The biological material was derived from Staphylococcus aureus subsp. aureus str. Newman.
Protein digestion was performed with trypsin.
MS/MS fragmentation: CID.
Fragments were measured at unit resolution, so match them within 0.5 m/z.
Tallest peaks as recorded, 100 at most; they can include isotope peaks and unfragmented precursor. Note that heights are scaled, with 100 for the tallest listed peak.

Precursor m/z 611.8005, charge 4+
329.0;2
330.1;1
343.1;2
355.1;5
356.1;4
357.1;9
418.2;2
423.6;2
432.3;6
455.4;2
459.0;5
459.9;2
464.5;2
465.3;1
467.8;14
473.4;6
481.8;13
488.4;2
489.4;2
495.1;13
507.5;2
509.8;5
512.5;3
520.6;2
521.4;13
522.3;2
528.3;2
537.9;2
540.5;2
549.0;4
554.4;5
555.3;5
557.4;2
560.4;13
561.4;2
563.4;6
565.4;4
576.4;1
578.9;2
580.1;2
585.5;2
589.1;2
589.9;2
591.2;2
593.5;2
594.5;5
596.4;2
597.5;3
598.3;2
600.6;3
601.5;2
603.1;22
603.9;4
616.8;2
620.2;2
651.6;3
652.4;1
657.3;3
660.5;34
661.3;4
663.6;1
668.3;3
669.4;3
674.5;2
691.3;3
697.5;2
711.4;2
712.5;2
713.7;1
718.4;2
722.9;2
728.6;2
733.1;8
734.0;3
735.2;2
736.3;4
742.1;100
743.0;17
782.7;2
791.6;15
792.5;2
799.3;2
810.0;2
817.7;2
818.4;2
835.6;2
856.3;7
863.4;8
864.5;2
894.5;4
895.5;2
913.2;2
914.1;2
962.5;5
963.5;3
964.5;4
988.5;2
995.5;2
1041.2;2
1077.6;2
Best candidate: YKDNVNEVYSLTGAHFSDEKK
Certainty: very strong, 99%
Modifications: none
Elemental formula: C108H162N28O37
Precursor mass error: +3.0 ppm
Intensity explained: 41%
Bonds covered: 6 of 20
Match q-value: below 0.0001
Ions assigned:
- 560.4: y10²⁺
- 660.5: y12²⁺
- 742.1: y13²⁺
- 495.1: y13³⁺
- 791.6: y14²⁺
- 521.4: b4
- 620.2: b5
- 863.4: b7
- 733.1: y13-H2O²⁺
- 522.3: b4 M+1
- 864.5: b7 M+1